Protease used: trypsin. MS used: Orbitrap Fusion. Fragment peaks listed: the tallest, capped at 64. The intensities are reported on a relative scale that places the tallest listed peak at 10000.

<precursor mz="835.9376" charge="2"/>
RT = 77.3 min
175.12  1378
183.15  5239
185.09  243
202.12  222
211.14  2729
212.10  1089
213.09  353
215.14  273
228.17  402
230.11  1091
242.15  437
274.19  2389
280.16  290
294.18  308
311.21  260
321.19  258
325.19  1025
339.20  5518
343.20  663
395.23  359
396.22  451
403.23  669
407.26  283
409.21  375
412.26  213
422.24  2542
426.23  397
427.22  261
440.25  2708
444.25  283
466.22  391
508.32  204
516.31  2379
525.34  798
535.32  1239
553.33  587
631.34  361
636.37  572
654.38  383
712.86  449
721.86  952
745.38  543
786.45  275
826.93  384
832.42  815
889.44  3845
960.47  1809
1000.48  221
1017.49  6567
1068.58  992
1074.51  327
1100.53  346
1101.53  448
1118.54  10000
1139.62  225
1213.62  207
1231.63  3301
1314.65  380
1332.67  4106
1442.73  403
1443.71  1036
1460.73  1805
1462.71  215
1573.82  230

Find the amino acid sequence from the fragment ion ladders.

For precursor m/z 835.9376 and charge 2+: neutral mass 1669.861 Da.

The y ions, taken from the C-terminus, build up from water plus a proton (19.018):
y1 175.12: +156.10 = R
y2 274.19: +99.07 = V
y3 403.23: +129.04 = E
y4 516.31: +113.08 = L/I
y5 631.34: +115.03 = D
y6 745.38: +114.04 = N
y7 832.42: +87.04 = S
y8 889.44: +57.02 = G
y9 960.47: +71.03 = A
y10 1017.49: +57.02 = G
y11 1118.54: +101.05 = T
y12 1231.63: +113.09 = L/I
y13 1332.67: +101.04 = T
y14 1460.73: +128.06 = Q
y15 1573.82: +113.09 = L/I
MH+ exceeds the last y ion by 97.05, corresponding to P

For the b series, read from the N-terminus and start from a proton (1.007):
b2 211.14: +210.13 = possibly L/I + P (order not shown)
b3 339.20: +128.06 = Q
b4 440.25: +101.05 = T
b5 553.33: +113.08 = L/I
b6 654.38: +101.05 = T

Sequence matched: PIQTLTGAGSNDIEVR (theoretical mass 1669.864 Da). The steps do not tell L from I, so the letters chosen there are not shown by the ladders.

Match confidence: almost certain, 99%
Annotation:
- 175.12: y1
- 183.15: a2
- 202.12: internal QT-CO
- 211.14: b2
- 212.10: internal QT-H2O
- 215.14: internal TL
- 230.11: internal QT
- 242.15: internal IQ
- 274.19: y2
- 311.21: a3
- 321.19: b3-H2O
- 325.19: internal IQT-H2O
- 339.20: b3
- 343.20: internal IQT
- 403.23: y3
- 412.26: a4
- 422.24: b4-H2O
- 440.25: b4
- 444.25: internal QTLT
- 516.31: y4
- 525.34: a5
- 535.32: b5-H2O
- 553.33: b5
- 631.34: y5
- 636.37: b6-H2O
- 654.38: b6
- 721.86: y14-H2O(2+)
- 745.38: y6
- 826.93: precursor-H2O(2+)
- 832.42: y7
- 889.44: y8
- 960.47: y9
- 1017.49: y10
- 1100.53: y11-H2O
- 1101.53: y11-H2O+i
- 1118.54: y11
- 1213.62: y12-H2O
- 1231.63: y12
- 1314.65: y13-H2O
- 1332.67: y13
- 1442.73: y14-H2O
- 1443.71: y14-NH3
- 1460.73: y14
- 1573.82: y15